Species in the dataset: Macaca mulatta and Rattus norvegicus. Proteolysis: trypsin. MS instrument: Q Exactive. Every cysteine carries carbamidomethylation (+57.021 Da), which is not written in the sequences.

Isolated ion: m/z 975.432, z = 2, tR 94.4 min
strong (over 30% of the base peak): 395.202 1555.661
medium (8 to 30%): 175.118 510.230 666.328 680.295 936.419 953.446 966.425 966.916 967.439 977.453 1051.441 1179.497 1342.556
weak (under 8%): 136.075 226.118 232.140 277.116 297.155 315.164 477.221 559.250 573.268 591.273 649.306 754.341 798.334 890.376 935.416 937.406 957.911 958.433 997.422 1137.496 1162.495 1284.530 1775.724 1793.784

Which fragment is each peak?
175.12 [y1+ +R], 232.14 [y2+ +G], 395.20 [y3+ +Y], 510.23 [y4+ +D], 666.33 [y5+ +R], 953.45 [y8+ +TAD], 477.22 [y8++], 680.30 [y11++ +YQD], 890.38 [y15++], 315.16 [b4+], 591.27 [b6+ +FE], 754.34 [b7+ +Y], 997.42 [b9+ +QD], 1284.53 [b12+ +TAD], 1555.66 [b14+ +RD], 1775.72 [b16+ +YG], 649.31 [y5-NH3+], 935.42 [y8-H2O+], 936.42 [y8-NH3+], 1051.44 [y9-NH3+], 1179.50 [y10-NH3+], 1342.56 [y11-NH3+], 297.16 [b4-H2O+], 573.27 [b6-H2O+], 966.43 [p-H2O++], 966.92 [p-NH3++], 277.12 [internal-FE], 136.08 [immonium Y]

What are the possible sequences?
GLGSFEYQDTADRDYGR [99%]

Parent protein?
Zinc finger piccolo-type domain-containing protein (EGK_11633, G7MIM0, Macaca mulatta), residues 1237 to 1253; the same sequence is also encoded elsewhere (other genes: 1).

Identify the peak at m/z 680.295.
The peak at m/z 680.295 comes from y11++, that is, the last 11 residues (YQDTADRDYGR), charge 2+.